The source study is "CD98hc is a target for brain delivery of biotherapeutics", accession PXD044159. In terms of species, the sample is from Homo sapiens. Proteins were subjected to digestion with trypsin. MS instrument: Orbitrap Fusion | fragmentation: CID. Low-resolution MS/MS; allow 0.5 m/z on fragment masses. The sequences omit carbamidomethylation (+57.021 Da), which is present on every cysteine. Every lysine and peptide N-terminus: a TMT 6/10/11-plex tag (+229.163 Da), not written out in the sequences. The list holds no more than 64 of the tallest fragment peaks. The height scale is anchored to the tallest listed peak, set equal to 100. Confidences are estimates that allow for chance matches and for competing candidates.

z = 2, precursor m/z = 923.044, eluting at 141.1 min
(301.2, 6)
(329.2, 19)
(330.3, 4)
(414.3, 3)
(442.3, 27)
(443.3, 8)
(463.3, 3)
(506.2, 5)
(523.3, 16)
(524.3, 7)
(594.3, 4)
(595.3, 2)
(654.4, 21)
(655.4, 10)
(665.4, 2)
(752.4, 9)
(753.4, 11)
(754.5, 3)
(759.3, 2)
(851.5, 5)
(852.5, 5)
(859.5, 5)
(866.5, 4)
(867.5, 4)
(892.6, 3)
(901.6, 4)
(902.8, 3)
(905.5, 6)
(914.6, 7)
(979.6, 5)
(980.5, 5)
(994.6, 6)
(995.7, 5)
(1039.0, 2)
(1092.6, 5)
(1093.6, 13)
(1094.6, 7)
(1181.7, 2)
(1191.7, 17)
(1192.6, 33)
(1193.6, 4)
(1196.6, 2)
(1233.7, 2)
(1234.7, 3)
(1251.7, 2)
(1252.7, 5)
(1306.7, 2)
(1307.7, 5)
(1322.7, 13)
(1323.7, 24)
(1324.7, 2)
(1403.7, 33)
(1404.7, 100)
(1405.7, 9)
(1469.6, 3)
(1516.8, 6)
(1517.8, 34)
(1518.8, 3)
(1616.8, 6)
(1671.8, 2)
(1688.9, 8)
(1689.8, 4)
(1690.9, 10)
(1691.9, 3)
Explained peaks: 301.2 a1+, 329.2 b1+ or y3+, 414.3 a2+, 442.3 b2+, 443.3 b2+ isotope, 506.2 y5-NH3+, 523.3 y5+, 524.3 y5+ isotope, 594.3 y6+, 595.3 y6+ isotope, 654.4 b4+, 655.4 b4+ isotope, 665.4 y7+, 752.4 y8+, 753.4 b5+, 754.5 b5+ isotope, 851.5 y9+, 866.5 b6+, 979.6 y10+, 994.6 b7+, 995.7 b7+ isotope, 1092.6 y11+, 1093.6 b8+, 1094.6 b8+ isotope, 1191.7 y12+, 1233.7 b10-H2O+, 1234.7 b10-NH3+, 1251.7 b10+, 1306.7 y13+, 1322.7 b11+, 1403.7 y14+
Matches:
#1 VLPDVLQVSAAPPGPR (99%)
Modifications: only the fixed ones | Calculated monoisotopic mass: 1844.0723 Da | Explained intensity: 47% | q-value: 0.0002 | Organism: Homo sapiens | Neutral mass: 1844.073 Da